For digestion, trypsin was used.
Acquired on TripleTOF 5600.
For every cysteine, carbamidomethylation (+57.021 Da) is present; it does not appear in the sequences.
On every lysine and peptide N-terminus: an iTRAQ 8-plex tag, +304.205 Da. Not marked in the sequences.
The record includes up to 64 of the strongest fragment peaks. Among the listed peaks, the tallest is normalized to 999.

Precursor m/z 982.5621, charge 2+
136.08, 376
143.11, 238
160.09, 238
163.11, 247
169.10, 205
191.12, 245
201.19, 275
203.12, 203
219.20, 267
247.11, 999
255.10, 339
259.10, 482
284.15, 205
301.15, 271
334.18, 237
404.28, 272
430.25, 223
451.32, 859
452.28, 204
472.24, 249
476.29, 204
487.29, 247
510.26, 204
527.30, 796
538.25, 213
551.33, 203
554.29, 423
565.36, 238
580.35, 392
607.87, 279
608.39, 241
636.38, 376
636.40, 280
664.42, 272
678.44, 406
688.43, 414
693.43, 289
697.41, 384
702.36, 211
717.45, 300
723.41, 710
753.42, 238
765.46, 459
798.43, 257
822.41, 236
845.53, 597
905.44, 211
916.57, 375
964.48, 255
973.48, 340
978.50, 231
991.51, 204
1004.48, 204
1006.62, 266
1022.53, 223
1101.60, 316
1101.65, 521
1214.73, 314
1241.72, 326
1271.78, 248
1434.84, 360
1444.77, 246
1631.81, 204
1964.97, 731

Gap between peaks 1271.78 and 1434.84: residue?
The observed gap, 163.06, agrees with the residue mass of tyrosine (Y), 163.06.

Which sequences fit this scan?
VLVTGAAGQIGYALVPM, 99%

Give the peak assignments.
[(247.11, "y2"), (991.51, "y9"), (404.28, "b1"), (845.53, "b6"), (916.57, "b7"), (1101.65, "b9"), (1214.73, "b10"), (1271.78, "b11"), (1434.84, "b12"), (136.08, "imm. Y")]

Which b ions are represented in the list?
b1, b6, b7, b9, b10, b11 and b12.

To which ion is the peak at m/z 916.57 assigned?
Peak at m/z 916.57, assigned b7: the first 7 residues (VLVTGAA), charge 1+.